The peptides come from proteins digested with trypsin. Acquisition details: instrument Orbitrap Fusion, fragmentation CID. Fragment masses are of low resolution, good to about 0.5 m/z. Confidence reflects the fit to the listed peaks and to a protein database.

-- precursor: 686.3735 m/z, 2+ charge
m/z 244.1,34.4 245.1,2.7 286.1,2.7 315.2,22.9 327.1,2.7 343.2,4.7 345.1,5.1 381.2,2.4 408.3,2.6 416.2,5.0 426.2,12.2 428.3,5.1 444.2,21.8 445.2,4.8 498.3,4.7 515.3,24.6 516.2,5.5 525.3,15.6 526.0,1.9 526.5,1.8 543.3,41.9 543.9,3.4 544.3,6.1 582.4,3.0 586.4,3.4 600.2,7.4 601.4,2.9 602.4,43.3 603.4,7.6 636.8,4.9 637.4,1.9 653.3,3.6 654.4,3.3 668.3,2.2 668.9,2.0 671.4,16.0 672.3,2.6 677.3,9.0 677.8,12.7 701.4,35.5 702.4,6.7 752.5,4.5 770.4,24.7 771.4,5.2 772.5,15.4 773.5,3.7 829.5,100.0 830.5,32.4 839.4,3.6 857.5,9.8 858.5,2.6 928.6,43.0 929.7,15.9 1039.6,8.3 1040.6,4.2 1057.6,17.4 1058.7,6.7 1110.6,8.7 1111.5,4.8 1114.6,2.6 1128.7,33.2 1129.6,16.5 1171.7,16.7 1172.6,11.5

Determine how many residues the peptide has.
Peptide length = 15 residues.

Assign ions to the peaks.
  829.5 y9
  602.4 y6
  928.6 y10
  543.3 b6
  701.4 y7
  244.1 y2
  1128.7 b13
  830.5 y9 iso1
  770.4 b9
  515.3 y5 or a6
  315.2 y3 or b4
  444.2 b5
  1057.6 y11 or b12
  1171.7 y13
  1129.6 b13 iso1
  671.4 b8
  929.7 y10 iso1
  525.3 b6-H2O
  772.5 y8
  426.2 b5-H2O
  1172.6 y13 iso1
  857.5 b10
  677.3 parent-H2O++
  1110.6 b13-H2O
  1039.6 y11-H2O or b12-H2O
  603.4 y6 iso1
  600.2 b7
  702.4 y7 iso1
  771.4 b9 iso1
  428.3 y4
  416.2 a5
  1111.5 b13-H2O iso1
  445.2 b5 iso1
  498.3 y5-NH3
  752.5 b9-H2O
  773.5 y8 iso1
  839.4 b10-H2O
  653.3 b8-H2O
  586.4 y13++
  582.4 b7-H2O
  601.4 b7 iso1
  672.3 b8 iso1
  858.5 b10 iso1
  1114.6 y12

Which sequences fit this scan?
VTGGEVGAVSSLAPK
Estimated probability: 99%

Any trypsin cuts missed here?
The peptide contains none.

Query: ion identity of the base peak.
m/z 829.5, ion y9, the last 9 residues (GAVSSLAPK), charge 1+.

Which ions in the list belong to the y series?
y2, y4, y6, y7, y8, y9, y10, y12 and y13.